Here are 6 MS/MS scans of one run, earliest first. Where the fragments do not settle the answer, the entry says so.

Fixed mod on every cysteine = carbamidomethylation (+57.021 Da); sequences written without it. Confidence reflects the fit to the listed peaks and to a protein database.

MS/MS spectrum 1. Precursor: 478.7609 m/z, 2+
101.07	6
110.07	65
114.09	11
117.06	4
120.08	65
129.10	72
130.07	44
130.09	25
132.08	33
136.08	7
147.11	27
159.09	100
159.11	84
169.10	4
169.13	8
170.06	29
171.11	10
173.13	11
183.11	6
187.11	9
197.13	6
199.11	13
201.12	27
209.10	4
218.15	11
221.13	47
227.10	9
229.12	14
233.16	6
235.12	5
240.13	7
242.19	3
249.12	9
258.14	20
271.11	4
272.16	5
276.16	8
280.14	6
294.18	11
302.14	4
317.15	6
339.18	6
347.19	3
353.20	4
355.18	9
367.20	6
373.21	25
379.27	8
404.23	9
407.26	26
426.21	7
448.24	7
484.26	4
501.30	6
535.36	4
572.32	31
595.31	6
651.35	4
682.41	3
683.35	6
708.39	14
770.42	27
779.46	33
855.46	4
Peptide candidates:
1. TFLFTAEK (prob. 95%)
PTMs: none | Molecular formula: C46H69N9O13 | Residues the ladder does not order: none
Identified fragments:
120.08: Imm-F
129.10: y1-H2O
130.09: y1-NH3
147.11: y1
221.13: a2
249.12: b2
258.14: y2-H2O
276.16: y2
347.19: y3
448.24: y4
595.31: y5
708.39: y6
855.46: y7
Probably co-isolated: SVDIIKPPVIPEK (3+), giving b2 187.11, b3 302.14, y3 373.21, y6 682.41, y7 779.46

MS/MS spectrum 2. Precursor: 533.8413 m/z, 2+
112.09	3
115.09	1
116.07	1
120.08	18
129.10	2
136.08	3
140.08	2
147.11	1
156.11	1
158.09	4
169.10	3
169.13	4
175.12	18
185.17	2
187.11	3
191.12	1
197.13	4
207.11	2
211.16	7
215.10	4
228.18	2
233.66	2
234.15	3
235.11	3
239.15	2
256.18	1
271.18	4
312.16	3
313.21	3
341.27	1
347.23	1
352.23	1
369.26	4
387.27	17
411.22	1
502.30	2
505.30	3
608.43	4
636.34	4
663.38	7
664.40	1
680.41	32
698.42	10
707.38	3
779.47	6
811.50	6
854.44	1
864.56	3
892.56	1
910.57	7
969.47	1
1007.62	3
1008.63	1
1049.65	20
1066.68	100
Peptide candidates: no confident match
Part of the spectrum fits: VDFAMGTLSK (2+), giving y1 147.11, b2 215.10, y2 234.15, y3 347.23, y5 505.30, y6 636.34, y7 707.38, y8 854.44, y9 969.47

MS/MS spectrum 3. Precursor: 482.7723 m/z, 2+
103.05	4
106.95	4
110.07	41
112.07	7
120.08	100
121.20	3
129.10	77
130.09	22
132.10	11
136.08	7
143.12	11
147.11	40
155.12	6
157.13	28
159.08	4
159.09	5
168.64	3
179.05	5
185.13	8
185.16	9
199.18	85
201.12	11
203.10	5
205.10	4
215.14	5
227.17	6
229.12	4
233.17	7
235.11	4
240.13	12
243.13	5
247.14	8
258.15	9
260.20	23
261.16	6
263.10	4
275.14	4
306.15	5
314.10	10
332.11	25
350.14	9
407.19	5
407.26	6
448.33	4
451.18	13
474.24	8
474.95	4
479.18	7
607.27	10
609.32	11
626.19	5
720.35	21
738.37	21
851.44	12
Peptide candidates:
1. IEIDSFIK (prob. 85%)
PTMs: none | Molecular formula: C45H73N9O14 | Residues the ladder does not order: D4-S5
Identified fragments:
120.08: Imm-F
129.10: y1-H2O
130.09: y1-NH3
147.11: y1
215.14: a2
243.13: b2
260.20: y2
350.14: internal DSF
407.26: y3
609.32: y5
851.44: y7

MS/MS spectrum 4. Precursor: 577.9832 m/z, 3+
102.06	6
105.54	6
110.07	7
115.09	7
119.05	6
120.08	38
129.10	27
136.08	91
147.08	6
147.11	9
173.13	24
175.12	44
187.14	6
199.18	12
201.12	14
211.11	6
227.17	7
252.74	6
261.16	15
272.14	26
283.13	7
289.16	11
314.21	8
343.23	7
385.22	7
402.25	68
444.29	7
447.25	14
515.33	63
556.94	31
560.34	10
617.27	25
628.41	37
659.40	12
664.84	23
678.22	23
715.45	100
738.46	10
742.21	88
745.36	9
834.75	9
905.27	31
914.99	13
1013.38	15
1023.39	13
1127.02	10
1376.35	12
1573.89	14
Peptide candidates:
1. NM(ox)QNLLETIVLSVNK (prob. 90%)
PTMs: oxidation on M2 | Molecular formula: C74H130N20O25S | Residues the ladder does not order: N1-L5, L6-I9, S12-V13
Identified fragments:
102.06: Imm-E
129.10: y1-H2O
147.11: y1
261.16: y2
447.25: y4
560.34: y5
617.27: b5
659.40: y6

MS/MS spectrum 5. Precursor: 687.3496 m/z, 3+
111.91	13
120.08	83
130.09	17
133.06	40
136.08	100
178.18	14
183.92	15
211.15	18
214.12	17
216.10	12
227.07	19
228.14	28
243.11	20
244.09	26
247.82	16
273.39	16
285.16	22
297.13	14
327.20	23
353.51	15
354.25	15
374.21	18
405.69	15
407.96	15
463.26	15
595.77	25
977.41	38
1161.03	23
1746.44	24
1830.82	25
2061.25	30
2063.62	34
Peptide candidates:
1. IPSEDQSGYVNAVINVLQN (prob. 60%)
Identified fragments:
133.06: y1
136.08: Imm-Y
211.15: b2
243.11: y2-H2O
244.09: y2-NH3
285.16: internal VNA
327.20: internal VIN
374.21: y3
977.41: b9

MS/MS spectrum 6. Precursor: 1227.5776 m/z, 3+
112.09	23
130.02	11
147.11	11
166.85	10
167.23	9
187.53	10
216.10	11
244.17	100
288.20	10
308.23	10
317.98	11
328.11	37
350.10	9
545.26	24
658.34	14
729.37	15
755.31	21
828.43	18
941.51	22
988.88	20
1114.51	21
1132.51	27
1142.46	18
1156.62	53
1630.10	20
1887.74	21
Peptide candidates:
1. DGGM(ox)IQHITYPDDFMSQQETTISQIVALADDPK (prob. 90%)
PTMs: oxidation on M4 | Molecular formula: C158H246N40O57S2 | Residues the ladder does not order: D1-H7, I8-Y10, P11-I22, S23-I25, A29-D31
Identified fragments:
147.11: y1
216.10: internal SQ
244.17: y2
328.11: internal PDD
545.26: y5
658.34: y6
729.37: y7
755.31: b7
828.43: y8
1114.51: b10-H2O
1132.51: b10
1156.62: y11

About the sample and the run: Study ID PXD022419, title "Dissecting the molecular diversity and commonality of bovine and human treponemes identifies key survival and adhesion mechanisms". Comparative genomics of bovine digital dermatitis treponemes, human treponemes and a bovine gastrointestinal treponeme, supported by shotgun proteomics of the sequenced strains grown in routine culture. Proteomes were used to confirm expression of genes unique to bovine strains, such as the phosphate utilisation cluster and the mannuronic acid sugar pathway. Experimental condition: organism: Treponema pedis; material: cell pellet. The proteins were cleaved with trypsin. Data were collected on Q Exactive.